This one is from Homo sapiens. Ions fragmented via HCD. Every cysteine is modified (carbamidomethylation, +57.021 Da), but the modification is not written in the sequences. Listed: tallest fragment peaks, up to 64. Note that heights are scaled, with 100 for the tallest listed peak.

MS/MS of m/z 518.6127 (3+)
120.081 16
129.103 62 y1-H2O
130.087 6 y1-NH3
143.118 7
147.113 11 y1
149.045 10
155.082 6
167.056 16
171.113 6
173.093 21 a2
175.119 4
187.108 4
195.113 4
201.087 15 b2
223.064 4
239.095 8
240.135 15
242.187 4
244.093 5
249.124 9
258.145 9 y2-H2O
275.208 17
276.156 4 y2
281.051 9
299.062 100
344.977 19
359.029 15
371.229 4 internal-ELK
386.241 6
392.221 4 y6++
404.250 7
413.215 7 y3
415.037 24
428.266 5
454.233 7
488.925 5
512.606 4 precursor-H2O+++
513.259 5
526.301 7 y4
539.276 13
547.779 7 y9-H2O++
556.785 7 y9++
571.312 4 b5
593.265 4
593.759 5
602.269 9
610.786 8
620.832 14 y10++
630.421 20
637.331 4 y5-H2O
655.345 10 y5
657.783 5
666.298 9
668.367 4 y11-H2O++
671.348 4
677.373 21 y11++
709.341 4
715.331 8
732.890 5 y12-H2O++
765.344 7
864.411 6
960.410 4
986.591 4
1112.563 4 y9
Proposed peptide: AELKEAEKELHEK
Probability correct: 99%
Mods: none; Share of listed intensity explained: 34%; Bond coverage: 10 of 12; Stretches of unproven order: A1-E2, A6-E7